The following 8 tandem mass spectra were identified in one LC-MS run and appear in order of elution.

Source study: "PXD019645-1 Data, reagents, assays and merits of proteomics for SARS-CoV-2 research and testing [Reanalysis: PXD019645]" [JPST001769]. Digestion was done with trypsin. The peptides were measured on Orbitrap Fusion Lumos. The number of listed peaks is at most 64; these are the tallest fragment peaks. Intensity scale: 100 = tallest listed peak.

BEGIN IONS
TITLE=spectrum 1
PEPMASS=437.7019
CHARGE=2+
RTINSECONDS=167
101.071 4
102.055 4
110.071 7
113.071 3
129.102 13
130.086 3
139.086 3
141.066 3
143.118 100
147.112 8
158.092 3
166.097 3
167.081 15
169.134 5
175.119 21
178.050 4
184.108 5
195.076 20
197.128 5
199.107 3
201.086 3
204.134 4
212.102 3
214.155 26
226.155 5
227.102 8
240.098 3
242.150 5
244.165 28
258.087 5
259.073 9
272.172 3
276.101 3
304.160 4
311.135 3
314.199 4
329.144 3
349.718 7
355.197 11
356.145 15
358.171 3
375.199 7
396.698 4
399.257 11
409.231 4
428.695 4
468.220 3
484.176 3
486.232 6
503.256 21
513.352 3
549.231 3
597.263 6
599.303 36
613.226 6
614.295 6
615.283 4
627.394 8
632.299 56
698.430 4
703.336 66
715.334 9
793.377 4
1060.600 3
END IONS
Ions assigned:
147.112 y1 +K
244.165 y2 +P
599.303 y5 +PEE
276.101 b2 +QM[+15.9949]
129.102 y1-H2O
130.086 y1-NH3
226.155 y2-H2O
355.197 y3-H2O
212.102 b2-CH4SO
258.087 b2-H2O
259.073 b2-NH3
613.226 b5-H2O
101.071 a1
428.695 parent-H2O++
102.055 Imm-E
Ranked matches:
  QM[+15.9949]PEEPK, 0.95
Intensity explained: 21%
Order taken from the database: Q1-M2, P3-E5

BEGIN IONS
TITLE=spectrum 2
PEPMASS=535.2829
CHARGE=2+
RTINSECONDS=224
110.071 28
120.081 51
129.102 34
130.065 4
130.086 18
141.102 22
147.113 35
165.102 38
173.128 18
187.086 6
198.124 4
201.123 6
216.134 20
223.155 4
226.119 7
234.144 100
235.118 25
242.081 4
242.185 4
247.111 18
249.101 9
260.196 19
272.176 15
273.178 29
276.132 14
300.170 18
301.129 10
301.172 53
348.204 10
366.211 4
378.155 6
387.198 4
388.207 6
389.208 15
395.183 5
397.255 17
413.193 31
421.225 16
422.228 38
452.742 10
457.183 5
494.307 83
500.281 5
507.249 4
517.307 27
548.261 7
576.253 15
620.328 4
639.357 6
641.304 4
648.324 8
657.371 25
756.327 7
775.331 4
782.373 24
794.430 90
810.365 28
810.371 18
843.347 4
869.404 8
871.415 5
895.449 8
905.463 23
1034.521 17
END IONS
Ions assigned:
147.113 y1 +K
260.196 y2 +I
397.255 y3 +H
494.307 y4 +P
657.371 y5 +Y
794.430 y6 +H
276.132 b2 +FQ
413.193 b3 +H
576.253 b4 +Y
810.371 b6 +PH
129.102 y1-H2O
130.086 y1-NH3
242.185 y2-H2O
389.208 y6-NH3++
905.463 y7-NH3
395.183 b3-H2O
548.261 a4
782.373 a6
235.118 int(PH)
301.129 int(HY)
348.204 int(PHI)
110.071 Imm-H
120.081 Imm-F
Ranked matches:
  FQHYPHIK, 0.99
Intensity explained: 50%
Order taken from the database: F1-Q2

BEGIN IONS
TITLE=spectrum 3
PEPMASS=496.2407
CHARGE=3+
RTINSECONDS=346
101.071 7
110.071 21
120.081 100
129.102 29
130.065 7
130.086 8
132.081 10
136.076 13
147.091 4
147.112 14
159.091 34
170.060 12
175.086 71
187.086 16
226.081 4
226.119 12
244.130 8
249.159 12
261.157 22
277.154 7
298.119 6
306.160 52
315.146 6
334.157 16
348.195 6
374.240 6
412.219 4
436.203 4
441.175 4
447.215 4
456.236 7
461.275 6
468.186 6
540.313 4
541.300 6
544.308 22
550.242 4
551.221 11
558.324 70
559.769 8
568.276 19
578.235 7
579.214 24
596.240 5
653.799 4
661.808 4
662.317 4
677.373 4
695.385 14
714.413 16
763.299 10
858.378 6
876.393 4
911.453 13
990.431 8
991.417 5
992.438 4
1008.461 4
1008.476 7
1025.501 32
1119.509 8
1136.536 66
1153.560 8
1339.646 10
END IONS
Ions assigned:
147.112 y1 +K
261.157 y2 +N
374.240 y3 +I
461.275 y4 +S
558.324 y5 +P
695.385 y6 +H
348.195 y6++
911.453 y8 +SE
456.236 y8++
1025.501 y9 +N
1153.560 y10 +Q
1339.646 y11 +W
447.215 y11+++
334.157 b2 +FW
129.102 y1-H2O
130.086 y1-NH3
244.130 y2-NH3
540.313 y5-H2O
541.300 y5-NH3
677.373 y6-H2O
1008.476 y9-NH3
1136.536 y10-NH3
568.276 y10-H2O++
661.808 b11-H2O++
306.160 a2
315.146 int(WQ)
412.219 int(PSIN)
468.186 int(NSEH)
101.071 Imm-Q
110.071 Imm-H
120.081 Imm-F
159.091 Imm-W
Ranked matches:
  FWQNSEHPSINK, 0.99
Intensity explained: 65%
Order taken from the database: S5-E6

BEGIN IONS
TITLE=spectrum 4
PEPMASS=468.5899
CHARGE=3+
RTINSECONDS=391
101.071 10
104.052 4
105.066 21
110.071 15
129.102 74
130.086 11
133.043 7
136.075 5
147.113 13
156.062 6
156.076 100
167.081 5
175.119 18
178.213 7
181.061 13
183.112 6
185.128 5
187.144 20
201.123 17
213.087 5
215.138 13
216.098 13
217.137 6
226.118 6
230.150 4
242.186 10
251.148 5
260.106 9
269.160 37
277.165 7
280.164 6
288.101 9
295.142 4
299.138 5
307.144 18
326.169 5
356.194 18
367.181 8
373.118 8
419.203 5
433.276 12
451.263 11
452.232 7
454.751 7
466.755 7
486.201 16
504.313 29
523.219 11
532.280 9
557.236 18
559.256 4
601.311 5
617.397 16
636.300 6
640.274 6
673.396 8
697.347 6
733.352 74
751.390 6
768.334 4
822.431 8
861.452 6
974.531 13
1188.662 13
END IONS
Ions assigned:
147.113 y1 +K
307.144 y2 +C[+57.0215]
523.219 y4 +SE
636.300 y5 +L
733.352 y6 +P
367.181 y6++
861.452 y7 +K
974.531 y8 +L
1188.662 y10 +TI
216.098 b2 +SQ
129.102 y1-H2O
130.086 y1-NH3
299.138 b3-H2O
101.071 Imm-Q
133.043 Imm-C(cam)
Ranked matches:
  SQTILKPLSEC[+57.0215]K, 0.99
Intensity explained: 33%
Order taken from the database: S1-Q2, T3-I4, S9-E10

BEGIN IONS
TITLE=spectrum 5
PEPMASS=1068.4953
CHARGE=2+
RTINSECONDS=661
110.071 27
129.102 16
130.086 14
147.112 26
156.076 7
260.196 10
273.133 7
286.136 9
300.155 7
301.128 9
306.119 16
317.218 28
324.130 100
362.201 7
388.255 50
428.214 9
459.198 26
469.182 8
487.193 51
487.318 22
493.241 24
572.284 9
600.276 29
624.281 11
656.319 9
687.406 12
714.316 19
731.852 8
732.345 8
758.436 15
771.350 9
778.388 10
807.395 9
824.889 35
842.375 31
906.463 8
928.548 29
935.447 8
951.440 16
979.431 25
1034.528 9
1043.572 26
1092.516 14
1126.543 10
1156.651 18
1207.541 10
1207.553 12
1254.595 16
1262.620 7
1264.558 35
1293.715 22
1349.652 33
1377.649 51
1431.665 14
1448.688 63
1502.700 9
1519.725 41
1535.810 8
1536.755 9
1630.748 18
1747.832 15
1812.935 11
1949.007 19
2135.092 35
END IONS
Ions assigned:
147.112 y1 +K
362.201 y3 +TN
493.241 y4 +M
624.281 y5 +M
771.350 y6 +F
1126.543 y10
1254.595 y12 +GA
1747.832 y17
129.102 y1-H2O
130.086 y1-NH3
731.852 y14-NH3++
Ranked matches:
  ADTTPNGPQGAGAVQFMMTNK, 0.90
Intensity explained: 12%
Order taken from the database: A1-T4, P5-Q9, G10-A11, G12-Q15, T19-N20

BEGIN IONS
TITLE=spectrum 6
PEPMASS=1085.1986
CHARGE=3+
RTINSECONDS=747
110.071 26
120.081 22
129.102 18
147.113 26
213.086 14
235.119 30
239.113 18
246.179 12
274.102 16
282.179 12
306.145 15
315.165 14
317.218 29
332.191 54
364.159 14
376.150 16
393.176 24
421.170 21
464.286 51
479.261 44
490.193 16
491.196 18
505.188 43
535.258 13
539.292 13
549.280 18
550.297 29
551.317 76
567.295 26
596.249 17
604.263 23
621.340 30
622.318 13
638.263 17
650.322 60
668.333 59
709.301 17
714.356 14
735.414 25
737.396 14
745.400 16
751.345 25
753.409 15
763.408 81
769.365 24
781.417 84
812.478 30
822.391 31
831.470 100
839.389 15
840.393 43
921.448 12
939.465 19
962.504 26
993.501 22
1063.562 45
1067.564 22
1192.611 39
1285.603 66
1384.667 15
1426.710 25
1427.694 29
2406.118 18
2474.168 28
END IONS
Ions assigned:
147.113 y1 +K
332.191 y3 +GQ
479.261 y4 +F
550.297 y5 +A
621.340 y6 +A
831.470 y8 +PI
962.504 y9 +M
1063.562 y10 +T
1192.611 y11 +E
1426.710 y13 +PH
567.295 b6
668.333 b7 +T
781.417 b8 +I
993.501 b10 +PD
1285.603 b12 +YE
1384.667 b13 +V
129.102 y1-H2O
315.165 y3-NH3
769.365 y14-H2O++
549.280 b6-H2O
650.322 b7-H2O
763.408 b8-H2O
2406.118 b22-NH3
539.292 a6
213.086 int(PD)
235.119 int(PH)
239.113 int(TH)
282.179 int(PIA)
364.159 int(EPH)
376.150 int(PDY)
505.188 int(PDYE)
596.249 int(PHETM)
604.263 int(PDYEV)
110.071 Imm-H
120.081 Imm-F
Ranked matches:
  TGLGTHTIPDYEVLSNEPHETMPIAAFGQK, 0.99
Intensity explained: 63%
Order taken from the database: T1-H6, P9-D10, Y11-E12, L14-E17, P18-H19, P23-I24, G28-Q29

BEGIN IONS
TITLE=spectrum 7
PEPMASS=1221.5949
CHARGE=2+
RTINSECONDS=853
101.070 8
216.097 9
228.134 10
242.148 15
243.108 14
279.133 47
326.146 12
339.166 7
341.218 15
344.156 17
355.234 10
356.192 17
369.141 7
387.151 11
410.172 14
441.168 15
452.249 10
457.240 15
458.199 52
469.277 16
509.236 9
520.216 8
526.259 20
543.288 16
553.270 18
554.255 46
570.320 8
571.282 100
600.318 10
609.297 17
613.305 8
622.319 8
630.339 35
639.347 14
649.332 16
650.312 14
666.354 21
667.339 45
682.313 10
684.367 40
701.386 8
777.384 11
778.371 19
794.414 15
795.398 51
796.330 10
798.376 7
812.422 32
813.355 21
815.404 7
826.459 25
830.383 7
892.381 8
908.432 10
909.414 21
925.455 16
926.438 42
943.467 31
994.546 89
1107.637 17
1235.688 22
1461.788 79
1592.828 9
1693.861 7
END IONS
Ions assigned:
630.339 y5
826.459 y7 +PV
994.546 y9 +PA
1107.637 y10 +L
1235.688 y12 +GA
1461.788 y14 +PE
1592.828 y15 +M
1693.861 y16 +T
613.305 y5-NH3
387.151 b4-H2O
242.148 int(GAL)
Ranked matches:
  TDTSIAC[+57.0215]TMPEGALPAPVPVC[+57.0215]VR, 0.90
Intensity explained: 24%
Order taken from the database: T1-C7, P10-E11, G12-A13, P15-A16, P17-V18, P19-R23

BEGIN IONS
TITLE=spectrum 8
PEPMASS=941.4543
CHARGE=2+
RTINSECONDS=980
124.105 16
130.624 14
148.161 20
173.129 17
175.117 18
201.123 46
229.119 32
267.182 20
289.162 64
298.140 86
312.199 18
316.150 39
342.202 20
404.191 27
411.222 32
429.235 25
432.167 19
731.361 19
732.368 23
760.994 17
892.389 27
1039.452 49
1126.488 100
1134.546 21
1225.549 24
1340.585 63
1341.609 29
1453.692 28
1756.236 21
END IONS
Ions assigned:
175.117 y1 +R
289.162 y2 +N
404.191 y3 +D
732.368 y6 +SQI
892.389 y7 +C[+57.0215]
1039.452 y8 +F
1126.488 y9 +S
1225.549 y10 +V
1340.585 y11 +D
1453.692 y12 +L
229.119 b2 +DL
316.150 b3 +S
429.235 b4 +L
298.140 b3-H2O
411.222 b4-H2O
201.123 a2
342.202 int(LLD)
Ranked matches:
  DLSLLDVSFC[+57.0215]SQIDNR, 0.99
Intensity explained: 75%
Order taken from the database: D1-L2, S11-I13